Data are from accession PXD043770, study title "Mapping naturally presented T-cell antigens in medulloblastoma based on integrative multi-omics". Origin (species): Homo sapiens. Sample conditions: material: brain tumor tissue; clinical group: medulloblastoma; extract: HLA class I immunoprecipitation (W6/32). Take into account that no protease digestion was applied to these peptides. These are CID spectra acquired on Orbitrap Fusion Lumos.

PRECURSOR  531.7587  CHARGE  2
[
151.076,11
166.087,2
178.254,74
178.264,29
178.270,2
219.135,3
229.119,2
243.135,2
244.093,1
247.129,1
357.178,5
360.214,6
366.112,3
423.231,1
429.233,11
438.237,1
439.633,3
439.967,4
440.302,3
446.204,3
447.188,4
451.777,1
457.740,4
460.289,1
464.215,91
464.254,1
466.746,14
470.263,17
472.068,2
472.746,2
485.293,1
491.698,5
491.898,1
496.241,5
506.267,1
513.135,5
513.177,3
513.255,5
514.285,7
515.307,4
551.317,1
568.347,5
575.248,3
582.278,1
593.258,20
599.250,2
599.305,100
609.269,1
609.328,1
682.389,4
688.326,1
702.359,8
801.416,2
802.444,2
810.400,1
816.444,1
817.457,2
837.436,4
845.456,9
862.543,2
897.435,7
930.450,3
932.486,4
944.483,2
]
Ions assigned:
  166.087 y1 +F
  464.215 y4 +PNS
  593.258 y5 +E
  244.093 b2 +NE
  357.178 b3 +L
  470.263 b4 +L
  599.305 b5 +E
  810.400 b7 +PN
  897.435 b8 +S
  446.204 y4-H2O
  447.188 y4-NH3
  575.248 y5-H2O
  688.326 y6-H2O
  801.416 y7-H2O
  582.278 b5-NH3
  243.135 int. EL
Shortlist:
1. NELLEPNSF (near certain)
Modified residues: none
Share of listed intensity explained: 49%
Cleavages seen: 6 of 8
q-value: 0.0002
From protein: ETS-related transcription factor Elf-1 (ELF1, P32519)
Residues: 611-619
Measured neutral mass: 1061.503 Da